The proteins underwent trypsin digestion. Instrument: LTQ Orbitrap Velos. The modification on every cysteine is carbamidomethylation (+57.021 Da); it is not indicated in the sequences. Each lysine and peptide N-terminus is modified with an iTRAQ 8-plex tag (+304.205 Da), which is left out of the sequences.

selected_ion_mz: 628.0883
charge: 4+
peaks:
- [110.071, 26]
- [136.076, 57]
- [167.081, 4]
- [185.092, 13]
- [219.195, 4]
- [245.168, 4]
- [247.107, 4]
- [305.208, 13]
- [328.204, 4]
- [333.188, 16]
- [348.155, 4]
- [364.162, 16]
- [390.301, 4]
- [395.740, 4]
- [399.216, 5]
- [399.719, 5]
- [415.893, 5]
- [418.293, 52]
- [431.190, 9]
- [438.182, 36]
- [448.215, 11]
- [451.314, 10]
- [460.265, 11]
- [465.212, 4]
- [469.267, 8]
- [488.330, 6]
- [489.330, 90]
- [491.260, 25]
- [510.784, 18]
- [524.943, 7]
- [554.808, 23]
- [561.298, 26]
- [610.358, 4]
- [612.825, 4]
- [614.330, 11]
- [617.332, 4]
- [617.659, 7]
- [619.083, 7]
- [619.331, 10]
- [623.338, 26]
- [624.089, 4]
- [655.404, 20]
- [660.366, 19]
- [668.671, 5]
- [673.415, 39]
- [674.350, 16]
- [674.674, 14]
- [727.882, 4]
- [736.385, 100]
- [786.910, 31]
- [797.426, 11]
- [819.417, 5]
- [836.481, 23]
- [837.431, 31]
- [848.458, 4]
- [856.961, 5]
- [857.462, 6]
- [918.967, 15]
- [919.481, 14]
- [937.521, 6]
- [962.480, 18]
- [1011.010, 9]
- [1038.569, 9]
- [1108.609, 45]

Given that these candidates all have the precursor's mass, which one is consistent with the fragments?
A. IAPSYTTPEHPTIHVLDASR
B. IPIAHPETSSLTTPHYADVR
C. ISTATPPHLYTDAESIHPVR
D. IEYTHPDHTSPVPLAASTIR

IAPSYTTPEHPTIHVLDASR (A).

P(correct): 0.99
Matched peaks:
* 333.188 = y3
* 448.215 = y4
* 561.298 = y5
* 660.366 = y6
* 797.426 = y7
* 399.216 = y7^2
* 1108.609 = y10
* 554.808 = y10^2
* 623.338 = y11^2
* 415.893 = y11^3
* 736.385 = y13^2
* 491.260 = y13^3
* 786.910 = y14^2
* 524.943 = y14^3
* 837.431 = y15^2
* 918.967 = y16^2
* 962.480 = y17^2
* 1011.010 = y18^2
* 418.293 = b1
* 489.330 = b2
* 673.415 = b4
* 836.481 = b5
* 937.521 = b6
* 1038.569 = b7
* 856.961 = b13^2
* 617.332 = b14^3
* 431.190 = y4-NH3
* 614.330 = y11-H2O^2
* 655.404 = b4-H2O
* 390.301 = a1
* 167.081 = PS-H2O internal
* 185.092 = PS internal
* 348.155 = PSY internal
* 364.162 = PEH internal
* 465.212 = TPEH internal
* 110.071 = imm(H)
* 136.076 = imm(Y)
* 857.462 = b13^2 isotope